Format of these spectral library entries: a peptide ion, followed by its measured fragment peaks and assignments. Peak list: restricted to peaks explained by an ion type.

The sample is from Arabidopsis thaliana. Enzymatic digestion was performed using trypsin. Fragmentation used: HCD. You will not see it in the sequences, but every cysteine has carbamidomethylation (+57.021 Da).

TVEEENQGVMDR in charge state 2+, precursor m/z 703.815
BEGIN PEAKS
173.128[100] "a2+"
175.119[28] "y1+"
201.123[44] "b2+"
421.186[22] "y3+"
577.277[20] "y5+"
819.373[24] "y7+"
948.415[23] "y8+"
1060.430[9] "y9-NH3+"
1077.456[29] "y9+"
1188.488[16] "y10-H2O+"
1206.505[48] "y10+"
END PEAKS
ID confidence: near certain, 99%

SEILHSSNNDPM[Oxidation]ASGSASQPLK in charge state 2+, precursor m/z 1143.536
BEGIN PEAKS
183.149[16] "internal-PL-CO"
211.144[12] "internal-PL"
217.082[28] "b2+"
225.098[14] "internal-HS"
251.150[11] "internal-LH"
260.197[12] "y2+"
330.166[39] "b3+"
339.241[6] "y3-H2O+"
357.250[86] "y3+"
443.251[8] "b4+"
467.299[8] "y4-H2O+"
468.283[15] "y4-NH3+"
552.315[31] "a5+"
572.341[15] "y5+"
580.310[41] "b5+"
643.378[12] "y6+"
649.332[8] "b6-H2O+"
667.341[27] "b6+"
730.409[7] "y7+"
736.363[8] "b7-H2O+"
754.374[6] "b7+"
787.433[21] "y8+"
868.416[10] "b8+"
874.461[23] "y9+"
890.416[17] "y18-CH4SO++"
922.416[13] "y18++"
945.496[13] "y10+"
982.460[14] "b9+"
1079.475[16] "b10-H2O+"
1080.466[20] "b10-NH3+"
1097.487[100] "b10+"
1111.538[29] "parent-CH4SO++"
1125.589[99] "y12-CH4SO+"
1171.573[6] "y12-H2O+"
1189.589[58] "y12+"
1240.612[9] "y13-CH4SO+"
1304.612[6] "y13+"
1348.610[6] "b13-CH4SO+"
1412.609[6] "b13+"
1555.731[15] "y16-CH4SO+"
1619.726[10] "y16+"
1642.764[27] "y17-CH4SO+"
1706.762[13] "y17+"
1779.823[9] "y18-CH4SO+"
1865.819[10] "b19-CH4SO+"
END PEAKS
ID confidence: near certain, 99%

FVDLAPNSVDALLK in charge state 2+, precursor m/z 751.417
BEGIN PEAKS
129.102[4] "y1-H2O+"
130.087[3] "y1-NH3+"
147.112[6] "y1+"
219.149[64] "a2+"
247.144[28] "b2+"
260.196[7] "y2+"
281.125[6] "internal-PNS-H2O"
299.136[11] "internal-PNS"
300.155[34] "internal-DLA"
328.186[9] "internal-VDL"
362.171[83] "b3+"
398.204[11] "internal-PNSV"
399.223[5] "internal-VDLA"
444.319[17] "y4+"
478.778[6] "y9++"
513.231[23] "internal-PNSVD"
559.344[14] "y5+"
584.266[14] "internal-PNSVDA"
658.411[5] "y6+"
745.446[6] "y7+"
859.490[8] "y8+"
956.540[100] "y9+"
1027.577[31] "y10+"
1255.679[21] "y12+"
END PEAKS
ID confidence: near certain, 99%

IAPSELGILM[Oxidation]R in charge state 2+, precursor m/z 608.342
BEGIN PEAKS
157.133[30] "a2+"
175.119[22] "y1+"
185.128[25] "b2+"
296.124[44] "internal-PSE-H2O"
314.135[54] "internal-PSE"
330.166[13] "internal-SEL"
371.242[9] "y3-CH4SO+"
435.239[17] "y3+"
484.283[12] "y9-CH4SO++"
516.282[38] "y9++"
541.345[68] "y5-CH4SO+"
548.321[12] "y4+"
605.344[94] "y5+"
654.430[52] "y6-CH4SO+"
718.427[44] "y6+"
783.473[56] "y7-CH4SO+"
847.471[40] "y7+"
870.504[96] "y8-CH4SO+"
934.502[100] "y8+"
967.558[74] "y9-CH4SO+"
1031.553[29] "y9+"
1038.594[11] "y10-CH4SO+"
1102.595[7] "y10+"
END PEAKS
ID confidence: near certain, 99%